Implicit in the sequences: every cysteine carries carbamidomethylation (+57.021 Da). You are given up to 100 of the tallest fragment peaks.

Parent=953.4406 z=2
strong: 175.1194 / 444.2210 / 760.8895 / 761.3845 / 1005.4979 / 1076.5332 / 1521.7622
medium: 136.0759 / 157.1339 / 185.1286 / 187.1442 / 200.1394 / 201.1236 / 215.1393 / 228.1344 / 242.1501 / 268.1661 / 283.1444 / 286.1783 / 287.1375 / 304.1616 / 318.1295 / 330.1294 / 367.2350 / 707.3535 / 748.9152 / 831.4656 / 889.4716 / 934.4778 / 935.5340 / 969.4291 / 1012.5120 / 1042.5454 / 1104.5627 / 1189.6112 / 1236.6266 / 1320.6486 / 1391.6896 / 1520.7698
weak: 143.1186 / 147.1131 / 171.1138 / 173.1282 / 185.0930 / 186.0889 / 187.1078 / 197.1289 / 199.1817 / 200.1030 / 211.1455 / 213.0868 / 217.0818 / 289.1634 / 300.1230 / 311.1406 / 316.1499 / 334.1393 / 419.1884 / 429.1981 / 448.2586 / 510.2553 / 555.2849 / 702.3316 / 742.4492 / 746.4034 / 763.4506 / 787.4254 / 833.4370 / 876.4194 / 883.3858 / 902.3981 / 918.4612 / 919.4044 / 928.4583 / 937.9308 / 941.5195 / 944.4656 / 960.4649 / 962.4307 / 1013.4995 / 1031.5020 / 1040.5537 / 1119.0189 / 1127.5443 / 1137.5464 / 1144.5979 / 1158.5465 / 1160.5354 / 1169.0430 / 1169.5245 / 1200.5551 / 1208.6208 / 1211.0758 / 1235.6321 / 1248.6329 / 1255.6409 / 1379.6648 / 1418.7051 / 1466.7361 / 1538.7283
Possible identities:
  YFESGSMVANLTM(ox)AVNR: 0.90
Calculated monoisotopic mass: 1904.8761 Da; Precursor error: -4.9 ppm; Intensity explained: 16%; Bonds covered: 9 of 16; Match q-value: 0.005; Precursor neutral mass: 1904.867 Da; Residues whose order the peaks leave open: Y1-F2, G5-S6, M7-V8, N10-L11, T12-V15
Peak labels:
ion	m/z
imm Y	136.0759
y1	175.1194
a2	283.1444
y2	289.1634
b2	311.1406
y6	707.3535
y8	934.4778
y9-64	941.5195
y9	1005.4979
y11	1235.6321
y11 isotope	1236.6266
y13	1379.6648
y14	1466.7361

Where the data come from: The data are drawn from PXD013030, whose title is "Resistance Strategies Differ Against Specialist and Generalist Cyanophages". Conditions of this sample: organism: Synechococcus; treatment: cyanophage infection. Proteolysis: trypsin. The instrument in this experiment was Q Exactive; ions were fragmented by HCD.